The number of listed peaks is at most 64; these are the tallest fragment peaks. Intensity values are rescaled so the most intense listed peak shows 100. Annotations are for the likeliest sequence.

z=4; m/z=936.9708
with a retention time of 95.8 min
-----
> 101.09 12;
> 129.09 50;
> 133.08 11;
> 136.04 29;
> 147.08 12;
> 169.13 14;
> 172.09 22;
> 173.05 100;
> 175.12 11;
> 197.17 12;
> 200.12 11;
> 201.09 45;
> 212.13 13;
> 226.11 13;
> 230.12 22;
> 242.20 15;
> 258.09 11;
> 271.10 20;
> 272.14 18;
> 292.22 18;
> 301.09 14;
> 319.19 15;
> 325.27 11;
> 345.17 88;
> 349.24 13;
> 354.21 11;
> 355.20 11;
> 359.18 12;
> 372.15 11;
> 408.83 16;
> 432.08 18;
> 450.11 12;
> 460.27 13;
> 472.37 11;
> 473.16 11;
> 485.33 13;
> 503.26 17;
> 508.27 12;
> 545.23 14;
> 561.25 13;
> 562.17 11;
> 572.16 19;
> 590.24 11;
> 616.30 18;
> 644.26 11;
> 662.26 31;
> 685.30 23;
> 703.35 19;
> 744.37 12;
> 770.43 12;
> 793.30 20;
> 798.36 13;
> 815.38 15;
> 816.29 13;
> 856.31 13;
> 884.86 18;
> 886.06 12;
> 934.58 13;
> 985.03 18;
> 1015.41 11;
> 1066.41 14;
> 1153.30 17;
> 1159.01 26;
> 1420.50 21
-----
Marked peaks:
| m/z | ion |
|---|---|
| 136.04 | imm(Y) |
| 173.05 | a(2) |
| 175.12 | y(1) |
| 201.09 | b(2) |
| 271.10 | y(2)-NH3 |
| 345.17 | y(3) |
| 359.18 | b(4) |
| 460.27 | y(4) |
| 561.25 | y(5) |
| 572.16 | b(6)-H2O |
| 590.24 | b(6) |
| 644.26 | y(6)-H2O |
| 662.26 | y(6) |
| 685.30 | b(7)-H2O |
| 703.35 | b(7) |
| 793.30 | y(7) |
| 798.36 | b(8)-H2O |
| 884.86 | y(17) 2+ |
| 934.58 | y(18) 2+ or y(27) 3+ |
| 985.03 | y(19) 2+ |
| 1015.41 | b(10) |
| 1066.41 | y(10) |
| 1159.01 | y(22) 2+ |
| 1420.50 | y(14) |
Likeliest peptide: TVASC[+57.0215]ALLQAATQLGYQTVGYKPVASGSEMTTDGLR
Match probability: 99%
Mods: carbamidomethylation on C5
Theoretical neutral mass: 3743.8499 Da
Backbone bonds with an ion: 16 of 35
Observed mass: 3743.854 Da

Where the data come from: The sample under study is from Salmonella phage SPN3US. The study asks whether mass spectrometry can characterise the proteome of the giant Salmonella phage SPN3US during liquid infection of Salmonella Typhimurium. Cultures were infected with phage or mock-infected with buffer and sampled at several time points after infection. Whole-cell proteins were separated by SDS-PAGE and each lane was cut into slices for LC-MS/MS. The sample: material: cells; medium: M9CA medium with glucose. Proteins were digested with trypsin. Instrument for these spectra: Orbitrap Fusion Lumos. MS2 resolution: low (0.5 m/z tolerance).